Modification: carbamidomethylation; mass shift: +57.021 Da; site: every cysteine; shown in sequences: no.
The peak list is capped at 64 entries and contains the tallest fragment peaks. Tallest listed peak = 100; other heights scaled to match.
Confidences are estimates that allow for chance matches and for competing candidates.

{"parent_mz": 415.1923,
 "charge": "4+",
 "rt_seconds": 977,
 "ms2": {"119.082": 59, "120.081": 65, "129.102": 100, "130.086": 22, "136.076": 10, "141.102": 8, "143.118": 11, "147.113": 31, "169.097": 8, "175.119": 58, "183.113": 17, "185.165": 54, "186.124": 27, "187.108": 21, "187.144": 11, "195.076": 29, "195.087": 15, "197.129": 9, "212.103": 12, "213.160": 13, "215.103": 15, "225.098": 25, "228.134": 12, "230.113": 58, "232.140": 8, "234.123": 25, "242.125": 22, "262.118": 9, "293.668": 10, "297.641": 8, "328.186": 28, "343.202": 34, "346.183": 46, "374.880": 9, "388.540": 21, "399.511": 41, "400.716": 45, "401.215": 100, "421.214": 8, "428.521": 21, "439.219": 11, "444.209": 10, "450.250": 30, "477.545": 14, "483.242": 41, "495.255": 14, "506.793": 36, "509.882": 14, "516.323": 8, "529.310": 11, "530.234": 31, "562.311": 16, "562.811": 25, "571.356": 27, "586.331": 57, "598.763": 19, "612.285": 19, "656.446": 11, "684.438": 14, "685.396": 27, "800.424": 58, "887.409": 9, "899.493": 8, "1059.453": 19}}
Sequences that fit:
1) LNFSHGDFQEHGNR: 99%
Modifications: none | Formula: C71H100N24O23 | Monoisotopic mass: 1656.7393 Da | Precursor mass error: +0.5 ppm | Backbone bonds with an ion: 9 of 13 | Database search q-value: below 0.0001 | Source protein: Pyruvate kinase (pykF, B6EM22) | Precursor neutral mass: 1656.740 Da
Annotation:
120.081 → immonium F
175.119 → y1
228.134 → b2
242.125 → y4++
297.641 → y5-H2O++
346.183 → y3
399.511 → y10+++
428.521 → y11+++
444.209 → y7++
477.545 → y12+++
483.242 → y4
530.234 → y9++
598.763 → y10++
612.285 → y5
887.409 → y7
1059.453 → y9
Likely co-fragmented peptide: TQLVDVGKPER, 3+, precursor 414.57. Ions: b2 230.113, y3 401.215, y4 529.310, y5 586.331, y6 685.396, y7 800.424, y8 899.493

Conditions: The specimen is from Aliivibrio salmonicida LFI1238. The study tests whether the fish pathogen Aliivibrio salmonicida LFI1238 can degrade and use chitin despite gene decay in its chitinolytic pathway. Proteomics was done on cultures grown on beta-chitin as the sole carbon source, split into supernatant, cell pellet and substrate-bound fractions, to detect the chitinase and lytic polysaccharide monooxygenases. The sample: strain: LFI1238; medium: minimal medium with 1% beta-chitin as sole carbon source; time: mid-exponential phase. Proteins were cut into peptides with trypsin. Run on Q Exactive, fragmented with HCD.